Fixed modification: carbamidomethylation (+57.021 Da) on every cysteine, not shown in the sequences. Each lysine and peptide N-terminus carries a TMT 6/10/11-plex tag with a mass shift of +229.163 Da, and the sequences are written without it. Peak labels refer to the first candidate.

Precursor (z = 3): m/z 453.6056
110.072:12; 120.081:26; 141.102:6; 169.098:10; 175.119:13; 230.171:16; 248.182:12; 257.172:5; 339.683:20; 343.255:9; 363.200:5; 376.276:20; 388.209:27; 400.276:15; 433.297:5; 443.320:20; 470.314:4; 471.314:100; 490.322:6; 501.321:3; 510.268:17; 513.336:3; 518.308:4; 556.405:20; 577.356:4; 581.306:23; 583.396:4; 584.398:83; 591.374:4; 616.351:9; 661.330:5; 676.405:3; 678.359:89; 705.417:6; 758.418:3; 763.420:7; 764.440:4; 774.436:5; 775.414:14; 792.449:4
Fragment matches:
y1 +R	175.119
y3 +ST	363.200
y4 +F	510.268
y5 +A	581.306
y6 +P	678.359
y6(2+)	339.683
y7 +P	775.414
y7(2+)	388.209
b1 +L	343.255
b2 +G	400.276
b3 +A	471.314
b4 +L	584.398
y6-17	661.330
a3	443.320
a4	556.405
internal-PA-28	141.102
internal-PA	169.098
imm. F	120.081
intact tag	230.171
Possible sequences:
  LGALPPAFSTR [99%]
Elemental formula: C60[13C]4H104N15[15N]O16
Monoisotopic mass: 1357.7921 Da
Mass error: +2.1 ppm
Matched intensity: 80%
Backbone bonds with an ion: 9 of 10
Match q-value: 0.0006
Source protein: Staphylococcal nuclease domain-containing protein 1 (Snd1, Q66X93)
Species: Rattus norvegicus
Measured neutral mass: 1357.795 Da
Order not shown by the fragments: S9-T10

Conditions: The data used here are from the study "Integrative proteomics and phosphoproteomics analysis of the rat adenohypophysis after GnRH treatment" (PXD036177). The sample was prepared from Rattus norvegicus. Digested with trypsin. Fragmentation: HCD; instrument: Q Exactive HF.